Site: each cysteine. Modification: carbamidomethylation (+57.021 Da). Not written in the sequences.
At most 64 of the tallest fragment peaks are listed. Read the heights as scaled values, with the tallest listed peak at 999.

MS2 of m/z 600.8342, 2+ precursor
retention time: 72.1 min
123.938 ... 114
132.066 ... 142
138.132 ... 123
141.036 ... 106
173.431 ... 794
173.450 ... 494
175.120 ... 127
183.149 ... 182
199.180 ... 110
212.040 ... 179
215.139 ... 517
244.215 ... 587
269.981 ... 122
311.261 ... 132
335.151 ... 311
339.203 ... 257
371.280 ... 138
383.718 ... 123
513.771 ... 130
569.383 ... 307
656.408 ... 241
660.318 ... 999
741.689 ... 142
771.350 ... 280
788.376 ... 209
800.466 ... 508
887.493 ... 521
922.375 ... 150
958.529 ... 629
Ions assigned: {"958.529": "y10+", "887.493": "y9+", "215.139": "a2+", "800.466": "y8+", "569.383": "y5+", "656.408": "y6+", "175.120": "y1+"}
Sequence: ELASGSSPALLR (99%)
Chemical formula: C51H89N15O18 | Theoretical neutral mass: 1199.6510 Da | Error: +2.4 ppm | Explained intensity: 33% | Cleavages seen: 6 of 11 | Protein's organism: Mus musculus | Precursor neutral mass: 1199.654 Da | Order taken from the database: E1-L2, G5-S6, P8-L11

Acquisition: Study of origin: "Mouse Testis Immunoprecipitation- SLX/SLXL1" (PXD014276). Taxonomy: Mus musculus. The proteins had been digested by trypsin. The spectra were recorded with HCD fragmentation.